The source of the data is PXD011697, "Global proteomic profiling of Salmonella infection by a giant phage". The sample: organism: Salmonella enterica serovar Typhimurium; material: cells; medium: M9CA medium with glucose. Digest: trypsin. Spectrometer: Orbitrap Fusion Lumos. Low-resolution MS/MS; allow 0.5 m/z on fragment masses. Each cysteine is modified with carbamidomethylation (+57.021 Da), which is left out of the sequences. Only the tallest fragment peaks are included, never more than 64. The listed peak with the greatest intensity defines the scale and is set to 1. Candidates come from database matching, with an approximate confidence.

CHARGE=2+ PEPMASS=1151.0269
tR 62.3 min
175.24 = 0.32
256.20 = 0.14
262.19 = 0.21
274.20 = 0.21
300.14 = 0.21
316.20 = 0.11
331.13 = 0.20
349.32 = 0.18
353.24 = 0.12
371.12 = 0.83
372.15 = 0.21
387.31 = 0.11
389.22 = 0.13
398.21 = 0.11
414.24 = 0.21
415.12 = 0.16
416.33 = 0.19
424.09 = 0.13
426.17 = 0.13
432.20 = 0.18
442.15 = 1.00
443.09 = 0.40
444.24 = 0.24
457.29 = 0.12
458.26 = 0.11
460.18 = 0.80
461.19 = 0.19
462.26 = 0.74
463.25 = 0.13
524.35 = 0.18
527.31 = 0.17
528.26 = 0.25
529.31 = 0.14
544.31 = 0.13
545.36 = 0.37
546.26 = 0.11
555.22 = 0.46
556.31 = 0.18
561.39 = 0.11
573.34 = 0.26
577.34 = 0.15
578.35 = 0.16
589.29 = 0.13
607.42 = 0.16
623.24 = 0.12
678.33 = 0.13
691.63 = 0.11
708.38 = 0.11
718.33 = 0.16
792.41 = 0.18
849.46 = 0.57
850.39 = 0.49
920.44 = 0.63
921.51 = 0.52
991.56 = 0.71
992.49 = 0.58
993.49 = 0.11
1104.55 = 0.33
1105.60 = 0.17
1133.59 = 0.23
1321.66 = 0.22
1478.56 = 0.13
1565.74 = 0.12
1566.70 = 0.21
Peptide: EGSDAIYSGTSEIAAGNTDLSSR
Assignment confidence: very high
Modifications: none; Molecular formula: C93H149N27O41; Matched intensity: 65%; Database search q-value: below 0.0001
Peak labels: 175.24 -> y1, 256.20 -> b3-H2O, 262.19 -> y2, 274.20 -> b3, 349.32 -> y3, 371.12 -> b4-H2O, 372.15 -> b4-H2O iso1, 389.22 -> b4, 432.20 -> a5, 442.15 -> b5-H2O, 443.09 -> b5-H2O iso1, 460.18 -> b5, 461.19 -> b5 iso1, 462.26 -> y4, 463.25 -> y4 iso1, 545.36 -> a6, 555.22 -> b6-H2O, 556.31 -> b6-H2O iso1, 573.34 -> b6, 577.34 -> y5, 678.33 -> y6, 708.38 -> a7, 718.33 -> b7-H2O, 792.41 -> y7, 849.46 -> y8, 920.44 -> y9, 991.56 -> y10, 992.49 -> y10 iso1, 1104.55 -> y11, 1105.60 -> y11 iso1, 1565.74 -> y16